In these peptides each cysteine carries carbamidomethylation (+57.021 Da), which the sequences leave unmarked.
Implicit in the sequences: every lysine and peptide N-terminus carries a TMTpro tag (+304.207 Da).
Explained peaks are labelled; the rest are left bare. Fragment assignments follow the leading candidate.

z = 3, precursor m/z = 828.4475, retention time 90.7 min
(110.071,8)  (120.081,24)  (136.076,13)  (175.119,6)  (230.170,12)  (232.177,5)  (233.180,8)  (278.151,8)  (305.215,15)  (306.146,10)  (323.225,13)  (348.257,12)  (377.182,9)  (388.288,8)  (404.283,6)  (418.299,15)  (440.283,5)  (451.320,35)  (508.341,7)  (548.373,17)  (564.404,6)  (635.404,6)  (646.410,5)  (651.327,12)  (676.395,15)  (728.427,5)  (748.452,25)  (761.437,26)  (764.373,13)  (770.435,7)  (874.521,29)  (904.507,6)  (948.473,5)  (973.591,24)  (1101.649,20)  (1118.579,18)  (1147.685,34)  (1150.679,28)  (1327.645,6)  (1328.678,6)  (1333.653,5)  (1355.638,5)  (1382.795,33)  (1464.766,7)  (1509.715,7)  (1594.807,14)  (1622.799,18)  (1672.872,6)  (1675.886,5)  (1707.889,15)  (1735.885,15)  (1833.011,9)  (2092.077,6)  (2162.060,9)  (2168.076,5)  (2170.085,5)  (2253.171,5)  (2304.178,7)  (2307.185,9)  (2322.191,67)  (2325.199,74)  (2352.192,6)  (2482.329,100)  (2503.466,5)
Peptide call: not identified
Observed mass: 2482.321 Da

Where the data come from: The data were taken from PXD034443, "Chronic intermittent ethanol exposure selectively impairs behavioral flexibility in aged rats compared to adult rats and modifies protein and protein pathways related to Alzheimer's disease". Sample origin: Rattus norvegicus. The sample: material: hippocampus; time: aged (70 weeks old at start); tmt mix: ethanol gavage and water gavage rats; fraction: 8. The proteins underwent trypsin digestion. The data come from Q Exactive HF.